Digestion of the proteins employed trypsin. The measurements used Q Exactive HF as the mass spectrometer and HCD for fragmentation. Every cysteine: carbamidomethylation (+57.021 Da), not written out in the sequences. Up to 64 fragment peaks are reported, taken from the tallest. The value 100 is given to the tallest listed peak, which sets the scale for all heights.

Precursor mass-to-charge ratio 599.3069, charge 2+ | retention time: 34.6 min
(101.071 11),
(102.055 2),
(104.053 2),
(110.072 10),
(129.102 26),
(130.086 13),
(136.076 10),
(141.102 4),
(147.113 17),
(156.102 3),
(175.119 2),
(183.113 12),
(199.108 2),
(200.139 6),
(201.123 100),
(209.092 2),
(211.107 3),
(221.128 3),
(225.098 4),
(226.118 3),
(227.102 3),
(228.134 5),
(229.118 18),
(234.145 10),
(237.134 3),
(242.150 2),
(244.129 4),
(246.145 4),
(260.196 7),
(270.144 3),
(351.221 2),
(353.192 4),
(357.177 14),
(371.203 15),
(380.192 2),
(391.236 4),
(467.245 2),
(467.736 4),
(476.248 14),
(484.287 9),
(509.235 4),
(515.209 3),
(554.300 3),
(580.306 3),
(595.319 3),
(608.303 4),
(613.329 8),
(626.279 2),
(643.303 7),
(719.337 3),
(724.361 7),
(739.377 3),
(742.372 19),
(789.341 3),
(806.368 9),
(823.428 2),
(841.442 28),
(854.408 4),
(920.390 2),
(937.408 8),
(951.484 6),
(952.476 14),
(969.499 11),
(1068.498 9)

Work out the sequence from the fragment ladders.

Precursor at m/z 599.3069 and 2+, hence neutral mass 1196.599 Da.

Beginning at water plus a proton (19.018), read the y ions from the C-terminus:
y1 147.113: +128.095 = K
y2 234.145: +87.032 = S
y3 371.203: +137.058 = H
y4 484.287: +113.084 = L/I
y5 613.329: +129.042 = E
y6 742.372: +129.043 = E
y7 841.442: +99.070 = V
y8 969.499: +128.057 = Q
From: last y ion; to: whole peptide (MH+); difference: 228.11 = possibly D + L/I, or E + V, or M + P

The b ladder begins at 1.007 (a proton) and is read from the N-terminus:
b2 229.118: +228.111 = possibly D + L/I, or E + V, or M + P
b3 357.177: +128.059 = Q

These singly charged ions give only part of the sequence: {228.111}QVEELHSK. Any L could be I.

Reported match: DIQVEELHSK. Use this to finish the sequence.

Gap 228.111 -> DI (228.111)
Whole peptide: calculated 1196.604 Da, measured 1196.599.

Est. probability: 99%
Peak annotations: y1 (147.113); y2 (234.145); y3 (371.203); y4 (484.287); y5 (613.329); y6 (742.372); y7 (841.442); y8 (969.499); b2 (229.118); b3 (357.177); y1-H2O (129.102); y1-NH3 (130.086); y3-H2O (353.192); y5-H2O (595.319); y6-H2O (724.361); y7-H2O (823.428); y8-H2O (951.484); y8-NH3 (952.476); y8-H2O 2+ (476.248); b2-H2O (211.107); a2 (201.123); QV-CO internal (200.139); HS internal (225.098); QV internal (228.134); IQ internal (242.150); ELH internal (380.192); EELH internal (509.235); imm Q (101.071); imm E (102.055); imm H (110.072)